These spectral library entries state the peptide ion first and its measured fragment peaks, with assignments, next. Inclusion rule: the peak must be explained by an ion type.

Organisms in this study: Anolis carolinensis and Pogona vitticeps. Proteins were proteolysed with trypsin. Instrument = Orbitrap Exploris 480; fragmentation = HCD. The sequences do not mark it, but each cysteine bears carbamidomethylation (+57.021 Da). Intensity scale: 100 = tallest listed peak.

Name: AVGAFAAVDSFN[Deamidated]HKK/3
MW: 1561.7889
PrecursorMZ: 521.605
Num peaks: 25
110.072 23 immonium H
120.081 44 immonium F
129.103 45 y1-H2O
130.087 11 y1-NH3
143.118 100 a2
147.113 18 y1
171.114 27 b2
191.118 8 AF-CO internal
219.113 11 AF internal
228.135 17 b3
266.163 6 HK internal
276.137 19 GAF internal
290.151 8 AFA internal
347.172 13 GAFA internal
412.270 23 y3
527.289 7 y4
550.282 6 y10-H2O++
632.830 6 y11++
761.390 9 y6
858.418 10 y7-H2O
876.428 20 y7
957.485 9 y8-H2O
975.492 19 y8
1028.518 9 y9-H2O
1046.527 18 y9
Posterior probability: 0.98